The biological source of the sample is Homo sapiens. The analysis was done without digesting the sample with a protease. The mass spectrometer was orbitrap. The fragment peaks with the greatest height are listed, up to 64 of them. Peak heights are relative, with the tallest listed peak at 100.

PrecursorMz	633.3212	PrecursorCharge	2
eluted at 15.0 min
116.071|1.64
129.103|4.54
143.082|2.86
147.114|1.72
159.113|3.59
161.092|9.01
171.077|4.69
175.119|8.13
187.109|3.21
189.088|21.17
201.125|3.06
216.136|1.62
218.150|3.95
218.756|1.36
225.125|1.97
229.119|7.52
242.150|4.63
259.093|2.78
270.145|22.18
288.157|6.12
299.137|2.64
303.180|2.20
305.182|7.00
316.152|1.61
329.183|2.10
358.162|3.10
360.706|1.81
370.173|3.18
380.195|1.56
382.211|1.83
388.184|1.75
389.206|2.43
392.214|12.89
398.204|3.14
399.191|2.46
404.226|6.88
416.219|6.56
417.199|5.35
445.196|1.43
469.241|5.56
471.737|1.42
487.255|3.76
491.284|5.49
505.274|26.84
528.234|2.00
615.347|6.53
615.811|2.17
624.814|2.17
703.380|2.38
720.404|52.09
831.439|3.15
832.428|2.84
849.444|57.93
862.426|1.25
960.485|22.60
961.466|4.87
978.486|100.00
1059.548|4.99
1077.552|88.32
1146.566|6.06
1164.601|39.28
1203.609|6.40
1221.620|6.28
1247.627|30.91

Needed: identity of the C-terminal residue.
That is arginine (R).

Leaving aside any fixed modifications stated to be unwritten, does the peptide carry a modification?
None to report.

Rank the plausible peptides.
TSVEESKTTQR
Estimated confidence: 0.99

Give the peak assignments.
159.113 is internal-SV-CO, 161.092 is a2, 171.077 is b2-H2O, 175.119 is y1, 187.109 is internal-SV, 189.088 is b2, 201.125 is internal-VE-CO, 216.136 is internal-SK, 229.119 is internal-VE, 259.093 is internal-EE, 270.145 is b3-H2O, 288.157 is b3, 303.180 is y2, 316.152 is internal-SVE, 358.162 is internal-VEE, 360.706 is y6 2+, 389.206 is a4, 399.191 is b4-H2O, 404.226 is y3, 416.219 is y7-H2O 2+, 417.199 is b4, 445.196 is internal-SVEE, 505.274 is y4, 528.234 is b5-H2O, 624.814 is p-NH3 2+, 703.380 is y6-NH3, 720.404 is y6, 831.439 is y7-H2O, 832.428 is y7-NH3, 849.444 is y7, 862.426 is b8, 960.485 is y8-H2O, 961.466 is y8-NH3, 978.486 is y8, 1059.548 is y9-H2O, 1077.552 is y9, 1146.566 is y10-H2O, 1164.601 is y10

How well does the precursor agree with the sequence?
Error +1.5 ppm vs. calculated m/z 633.3202.

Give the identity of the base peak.
m/z 978.486 is due to y8, that is, the last 8 residues (EESKTTQR), charge 1+.